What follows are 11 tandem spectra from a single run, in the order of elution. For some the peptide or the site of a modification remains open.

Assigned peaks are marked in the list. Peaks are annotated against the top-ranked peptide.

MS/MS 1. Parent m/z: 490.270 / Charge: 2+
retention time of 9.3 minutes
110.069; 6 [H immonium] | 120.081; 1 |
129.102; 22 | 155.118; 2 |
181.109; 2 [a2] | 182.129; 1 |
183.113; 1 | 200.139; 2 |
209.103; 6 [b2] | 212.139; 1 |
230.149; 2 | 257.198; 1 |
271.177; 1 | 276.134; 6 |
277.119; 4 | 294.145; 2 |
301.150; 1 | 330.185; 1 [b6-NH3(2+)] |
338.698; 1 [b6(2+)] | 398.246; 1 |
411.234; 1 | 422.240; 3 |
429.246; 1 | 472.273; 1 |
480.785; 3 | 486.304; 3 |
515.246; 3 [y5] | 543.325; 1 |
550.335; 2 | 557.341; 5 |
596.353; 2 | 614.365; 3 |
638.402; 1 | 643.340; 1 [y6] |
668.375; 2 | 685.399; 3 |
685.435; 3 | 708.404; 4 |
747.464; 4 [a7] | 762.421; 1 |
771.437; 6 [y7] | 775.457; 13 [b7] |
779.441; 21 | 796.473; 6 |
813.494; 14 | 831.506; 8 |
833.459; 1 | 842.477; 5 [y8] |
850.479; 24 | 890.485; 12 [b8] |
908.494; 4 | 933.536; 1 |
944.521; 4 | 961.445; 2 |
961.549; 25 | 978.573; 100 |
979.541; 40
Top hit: HAKKPNVDA (0.90)
Matched intensity: 15%
Precursor neutral mass: 978.525 Da
Looks chimeric with: KAAGTKKQF/2 at m/z 489.79, with 200.14 = b2; 271.18 = b3; 294.15 = y2; 422.24 = y3; 429.25 = b5; 550.34 = y4; 557.34 = b6; 685.44 = b7; 708.40 = y6; 779.44 = y7; 813.49 = b8; 850.48 = y8

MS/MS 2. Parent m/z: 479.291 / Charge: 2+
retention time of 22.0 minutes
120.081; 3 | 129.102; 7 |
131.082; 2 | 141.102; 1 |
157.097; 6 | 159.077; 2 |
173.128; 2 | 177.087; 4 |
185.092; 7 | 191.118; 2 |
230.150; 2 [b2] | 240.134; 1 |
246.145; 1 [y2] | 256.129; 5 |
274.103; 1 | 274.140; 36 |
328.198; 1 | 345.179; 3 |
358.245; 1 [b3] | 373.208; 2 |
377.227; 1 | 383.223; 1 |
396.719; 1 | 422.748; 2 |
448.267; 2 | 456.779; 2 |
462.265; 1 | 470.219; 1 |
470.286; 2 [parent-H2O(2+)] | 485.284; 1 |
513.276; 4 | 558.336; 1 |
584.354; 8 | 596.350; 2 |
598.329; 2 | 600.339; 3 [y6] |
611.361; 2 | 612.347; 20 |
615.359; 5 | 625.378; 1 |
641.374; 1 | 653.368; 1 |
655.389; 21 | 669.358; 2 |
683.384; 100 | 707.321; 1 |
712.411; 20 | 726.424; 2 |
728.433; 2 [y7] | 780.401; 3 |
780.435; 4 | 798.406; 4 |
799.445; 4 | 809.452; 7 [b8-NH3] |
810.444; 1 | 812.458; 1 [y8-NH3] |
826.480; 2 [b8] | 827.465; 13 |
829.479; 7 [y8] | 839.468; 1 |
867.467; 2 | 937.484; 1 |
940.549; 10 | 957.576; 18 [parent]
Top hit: KTKPVTGNL (0.90)
Matched intensity: 12%
Precursor neutral mass: 956.567 Da

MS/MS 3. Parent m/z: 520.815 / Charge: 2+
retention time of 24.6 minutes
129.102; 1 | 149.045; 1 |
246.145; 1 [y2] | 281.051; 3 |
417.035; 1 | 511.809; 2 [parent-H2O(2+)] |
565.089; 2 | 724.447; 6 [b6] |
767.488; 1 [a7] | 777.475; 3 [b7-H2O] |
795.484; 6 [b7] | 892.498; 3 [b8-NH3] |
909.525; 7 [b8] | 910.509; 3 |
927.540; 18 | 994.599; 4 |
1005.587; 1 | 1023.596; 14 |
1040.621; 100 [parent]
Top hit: (pyro)-QTKRVKANL (0.90)
Matched intensity: 73%
Precursor neutral mass: 1039.615 Da

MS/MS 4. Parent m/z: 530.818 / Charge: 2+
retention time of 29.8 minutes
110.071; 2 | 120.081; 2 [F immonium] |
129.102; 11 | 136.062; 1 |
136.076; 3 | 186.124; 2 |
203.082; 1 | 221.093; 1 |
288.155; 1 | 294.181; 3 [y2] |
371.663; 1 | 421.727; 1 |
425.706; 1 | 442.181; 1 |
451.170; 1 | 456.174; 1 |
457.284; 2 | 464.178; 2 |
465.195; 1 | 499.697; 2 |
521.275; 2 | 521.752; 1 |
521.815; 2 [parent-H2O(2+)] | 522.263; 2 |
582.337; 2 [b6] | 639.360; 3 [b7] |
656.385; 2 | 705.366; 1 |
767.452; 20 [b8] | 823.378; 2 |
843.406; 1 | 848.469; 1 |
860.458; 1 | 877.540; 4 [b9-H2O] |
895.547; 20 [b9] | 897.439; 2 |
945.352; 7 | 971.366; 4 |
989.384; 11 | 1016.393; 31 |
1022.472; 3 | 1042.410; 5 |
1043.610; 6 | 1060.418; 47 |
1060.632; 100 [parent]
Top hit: RAGPLSGKKF (0.90)
Matched intensity: 48%
Precursor neutral mass: 1059.621 Da

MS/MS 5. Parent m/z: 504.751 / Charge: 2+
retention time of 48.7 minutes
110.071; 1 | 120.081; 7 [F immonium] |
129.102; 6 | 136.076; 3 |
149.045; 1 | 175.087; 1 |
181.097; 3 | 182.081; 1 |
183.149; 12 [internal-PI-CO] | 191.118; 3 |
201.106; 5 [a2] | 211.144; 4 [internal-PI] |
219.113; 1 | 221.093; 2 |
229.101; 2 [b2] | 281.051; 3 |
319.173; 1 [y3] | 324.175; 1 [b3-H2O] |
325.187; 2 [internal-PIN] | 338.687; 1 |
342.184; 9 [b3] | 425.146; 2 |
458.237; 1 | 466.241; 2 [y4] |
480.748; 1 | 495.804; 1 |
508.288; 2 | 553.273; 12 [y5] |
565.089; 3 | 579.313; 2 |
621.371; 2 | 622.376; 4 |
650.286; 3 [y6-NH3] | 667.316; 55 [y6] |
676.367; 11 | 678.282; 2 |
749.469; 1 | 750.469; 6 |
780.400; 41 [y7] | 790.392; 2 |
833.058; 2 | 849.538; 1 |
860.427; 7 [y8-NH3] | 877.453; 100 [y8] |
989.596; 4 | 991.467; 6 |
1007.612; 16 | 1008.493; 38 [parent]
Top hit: MPINSFRSG (0.99)
Matched intensity: 76%
Precursor neutral mass: 1007.487 Da

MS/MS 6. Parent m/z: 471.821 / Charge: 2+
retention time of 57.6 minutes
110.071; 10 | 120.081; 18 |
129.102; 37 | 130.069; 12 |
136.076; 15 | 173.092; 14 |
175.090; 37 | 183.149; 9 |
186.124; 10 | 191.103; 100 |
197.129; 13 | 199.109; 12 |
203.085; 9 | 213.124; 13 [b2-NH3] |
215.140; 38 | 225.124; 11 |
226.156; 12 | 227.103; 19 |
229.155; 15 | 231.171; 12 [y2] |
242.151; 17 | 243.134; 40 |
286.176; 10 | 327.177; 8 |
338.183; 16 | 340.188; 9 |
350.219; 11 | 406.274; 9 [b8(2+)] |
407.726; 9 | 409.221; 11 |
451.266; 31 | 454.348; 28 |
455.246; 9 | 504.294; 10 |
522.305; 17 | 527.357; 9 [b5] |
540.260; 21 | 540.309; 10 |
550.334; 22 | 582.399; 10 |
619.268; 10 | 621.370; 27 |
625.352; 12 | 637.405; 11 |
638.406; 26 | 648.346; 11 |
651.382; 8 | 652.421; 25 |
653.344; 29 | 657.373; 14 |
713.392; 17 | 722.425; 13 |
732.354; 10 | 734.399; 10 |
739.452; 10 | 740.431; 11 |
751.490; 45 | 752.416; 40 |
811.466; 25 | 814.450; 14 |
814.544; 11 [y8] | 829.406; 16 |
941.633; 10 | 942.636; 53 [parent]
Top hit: KTIAIGKVL (0.85)
Matched intensity: 9%
Precursor neutral mass: 941.627 Da

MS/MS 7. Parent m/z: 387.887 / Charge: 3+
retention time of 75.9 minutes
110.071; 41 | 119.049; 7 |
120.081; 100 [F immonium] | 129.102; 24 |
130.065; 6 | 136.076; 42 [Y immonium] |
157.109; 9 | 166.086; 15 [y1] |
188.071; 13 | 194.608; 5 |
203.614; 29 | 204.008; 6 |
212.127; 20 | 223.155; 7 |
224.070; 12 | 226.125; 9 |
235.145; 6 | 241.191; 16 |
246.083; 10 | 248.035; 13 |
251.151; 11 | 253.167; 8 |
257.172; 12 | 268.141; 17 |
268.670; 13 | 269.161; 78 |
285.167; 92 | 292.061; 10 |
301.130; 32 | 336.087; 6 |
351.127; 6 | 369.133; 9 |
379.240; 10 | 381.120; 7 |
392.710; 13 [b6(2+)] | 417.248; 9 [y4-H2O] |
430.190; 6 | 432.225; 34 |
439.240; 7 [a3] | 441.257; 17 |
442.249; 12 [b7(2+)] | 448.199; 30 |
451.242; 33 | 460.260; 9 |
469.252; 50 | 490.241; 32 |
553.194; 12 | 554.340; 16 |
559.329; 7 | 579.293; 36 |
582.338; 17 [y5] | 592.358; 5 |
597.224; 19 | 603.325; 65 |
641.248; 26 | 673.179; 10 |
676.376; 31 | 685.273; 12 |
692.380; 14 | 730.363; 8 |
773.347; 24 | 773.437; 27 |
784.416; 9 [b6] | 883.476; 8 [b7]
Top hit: RYFLFGVLF (0.90)
Matched intensity: 18%
Precursor neutral mass: 1160.639 Da

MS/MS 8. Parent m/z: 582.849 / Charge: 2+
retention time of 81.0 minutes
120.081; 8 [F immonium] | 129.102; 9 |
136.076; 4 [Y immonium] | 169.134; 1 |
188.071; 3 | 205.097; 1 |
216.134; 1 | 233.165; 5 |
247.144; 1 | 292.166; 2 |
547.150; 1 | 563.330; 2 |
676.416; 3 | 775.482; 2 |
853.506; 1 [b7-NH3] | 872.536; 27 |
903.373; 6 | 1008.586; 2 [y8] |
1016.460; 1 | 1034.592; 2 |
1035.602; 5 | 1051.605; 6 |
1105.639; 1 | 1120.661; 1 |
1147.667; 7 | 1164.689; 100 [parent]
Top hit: RTVIRPFYL (0.60)
Precursor neutral mass: 1163.683 Da
Looks chimeric with: KYPVLFQRI/2 at m/z 582.35, with 292.17 = b2; 563.33 = y4; 676.42 = y5; 775.48 = y6; 872.54 = y7; 1035.60 = y8

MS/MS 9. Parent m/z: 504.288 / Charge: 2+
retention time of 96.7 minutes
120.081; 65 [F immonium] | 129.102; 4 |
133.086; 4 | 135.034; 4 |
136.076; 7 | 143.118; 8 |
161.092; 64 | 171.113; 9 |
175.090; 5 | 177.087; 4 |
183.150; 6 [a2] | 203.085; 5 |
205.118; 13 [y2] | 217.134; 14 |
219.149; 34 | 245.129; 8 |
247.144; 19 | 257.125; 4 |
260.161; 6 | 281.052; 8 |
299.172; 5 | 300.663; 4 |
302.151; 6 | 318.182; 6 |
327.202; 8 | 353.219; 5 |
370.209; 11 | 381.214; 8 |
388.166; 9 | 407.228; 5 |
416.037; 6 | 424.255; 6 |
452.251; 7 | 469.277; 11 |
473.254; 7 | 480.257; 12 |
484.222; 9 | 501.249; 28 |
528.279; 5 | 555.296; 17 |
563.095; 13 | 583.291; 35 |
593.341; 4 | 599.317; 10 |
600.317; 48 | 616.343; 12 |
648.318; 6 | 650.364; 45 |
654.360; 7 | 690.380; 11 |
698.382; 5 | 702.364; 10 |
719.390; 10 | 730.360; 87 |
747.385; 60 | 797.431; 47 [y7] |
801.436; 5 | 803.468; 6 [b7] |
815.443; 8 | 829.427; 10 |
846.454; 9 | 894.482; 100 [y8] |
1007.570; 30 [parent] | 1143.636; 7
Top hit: LPAFAFRSV (0.75)
Precursor neutral mass: 1006.561 Da

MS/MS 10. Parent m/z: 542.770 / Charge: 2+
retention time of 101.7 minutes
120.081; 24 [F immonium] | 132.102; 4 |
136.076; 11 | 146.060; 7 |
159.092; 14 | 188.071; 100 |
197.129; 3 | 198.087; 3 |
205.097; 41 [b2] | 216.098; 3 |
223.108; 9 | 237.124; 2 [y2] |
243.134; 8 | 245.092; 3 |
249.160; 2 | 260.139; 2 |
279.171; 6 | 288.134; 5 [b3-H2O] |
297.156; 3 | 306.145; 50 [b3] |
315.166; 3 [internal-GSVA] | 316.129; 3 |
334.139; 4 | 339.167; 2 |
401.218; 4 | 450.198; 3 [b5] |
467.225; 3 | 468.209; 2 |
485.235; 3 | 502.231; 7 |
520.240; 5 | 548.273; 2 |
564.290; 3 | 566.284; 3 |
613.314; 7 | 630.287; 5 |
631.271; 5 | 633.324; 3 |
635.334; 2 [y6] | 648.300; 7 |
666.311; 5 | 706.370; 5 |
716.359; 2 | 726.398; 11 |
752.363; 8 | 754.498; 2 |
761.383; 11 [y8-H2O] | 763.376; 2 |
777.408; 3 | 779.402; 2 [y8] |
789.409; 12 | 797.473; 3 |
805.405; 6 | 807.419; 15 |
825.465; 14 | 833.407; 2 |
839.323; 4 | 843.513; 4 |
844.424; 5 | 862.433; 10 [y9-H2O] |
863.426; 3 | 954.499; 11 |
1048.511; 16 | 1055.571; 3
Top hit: GFTGSVADLAF (0.85)
Matched intensity: 28%
Precursor neutral mass: 1083.525 Da

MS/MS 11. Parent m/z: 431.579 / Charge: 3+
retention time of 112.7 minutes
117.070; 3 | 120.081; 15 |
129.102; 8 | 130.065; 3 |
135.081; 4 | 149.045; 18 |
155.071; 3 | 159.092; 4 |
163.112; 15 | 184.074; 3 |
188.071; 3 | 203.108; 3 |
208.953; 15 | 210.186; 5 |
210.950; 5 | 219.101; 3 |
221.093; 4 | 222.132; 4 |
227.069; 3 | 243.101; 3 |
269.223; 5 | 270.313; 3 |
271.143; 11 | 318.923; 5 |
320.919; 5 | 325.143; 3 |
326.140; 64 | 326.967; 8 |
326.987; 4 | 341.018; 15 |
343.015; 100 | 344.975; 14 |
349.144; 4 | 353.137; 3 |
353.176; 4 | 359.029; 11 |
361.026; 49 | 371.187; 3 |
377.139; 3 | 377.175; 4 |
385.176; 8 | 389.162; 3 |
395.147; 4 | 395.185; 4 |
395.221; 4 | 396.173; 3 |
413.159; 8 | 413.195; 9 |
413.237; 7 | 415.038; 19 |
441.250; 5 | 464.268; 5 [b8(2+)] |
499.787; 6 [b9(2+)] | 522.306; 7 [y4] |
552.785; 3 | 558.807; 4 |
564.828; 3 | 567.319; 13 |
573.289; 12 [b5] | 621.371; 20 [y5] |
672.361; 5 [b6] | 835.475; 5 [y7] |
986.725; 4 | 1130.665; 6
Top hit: KSLEDVVRAYL (0.90)
Matched intensity: 10%
Precursor neutral mass: 1291.715 Da

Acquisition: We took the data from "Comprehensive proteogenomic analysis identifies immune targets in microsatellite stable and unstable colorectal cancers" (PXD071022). The biological source of the sample is Homo sapiens. Recorded for this sample: material: primary tumor tissue (colon); clinical group: colorectal adenocarcinoma; extract: HLA class I peptides (W6/32 immunoprecipitation). No protease was used to prepare these peptides. Spectrometer: Orbitrap Ascend.